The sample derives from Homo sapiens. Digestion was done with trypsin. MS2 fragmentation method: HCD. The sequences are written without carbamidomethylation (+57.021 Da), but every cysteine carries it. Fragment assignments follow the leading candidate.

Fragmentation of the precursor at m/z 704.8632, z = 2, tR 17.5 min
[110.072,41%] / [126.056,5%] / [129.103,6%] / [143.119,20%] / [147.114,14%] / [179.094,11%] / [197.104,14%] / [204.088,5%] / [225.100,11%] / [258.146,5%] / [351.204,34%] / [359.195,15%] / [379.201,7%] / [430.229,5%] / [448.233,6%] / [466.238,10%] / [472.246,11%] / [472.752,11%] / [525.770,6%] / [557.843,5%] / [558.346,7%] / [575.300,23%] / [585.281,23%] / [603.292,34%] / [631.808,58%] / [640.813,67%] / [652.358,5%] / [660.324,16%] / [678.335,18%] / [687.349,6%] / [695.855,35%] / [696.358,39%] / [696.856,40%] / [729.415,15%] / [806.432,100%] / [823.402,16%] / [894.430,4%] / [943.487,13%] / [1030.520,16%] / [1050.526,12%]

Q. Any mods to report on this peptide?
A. Yes. Present: cyclisation to pyroglutamate on the N-terminus.

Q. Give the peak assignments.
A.
147.114,y1
359.195,y3
652.358,y5
806.432,y7
943.487,y8
472.246,y8^2
1030.520,y9
379.201,b4
466.238,b5
603.292,b6
894.430,b9
1050.526,b10
525.770,b10^2
631.808,b12^2
129.103,y1-18
585.281,b6-18
351.204,a4
575.300,a6
695.855,prec-18^2
696.358,prec-17^2
197.104,int. SH-28
225.100,int. SH
258.146,int. AVS
660.324,int. PGHRPD
110.072,imm H
472.752,y8^2+i
696.856,prec-17^2+i

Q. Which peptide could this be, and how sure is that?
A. [Gln->pyro-Glu]-QPAVSHPGHRPDK 99%

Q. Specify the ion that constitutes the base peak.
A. The peak at m/z 806.432 is assigned to y7, which represents the last 7 residues (PGHRPDK), charge 1+.

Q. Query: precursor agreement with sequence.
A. Calculated m/z: 704.8576; error: +7.9 ppm.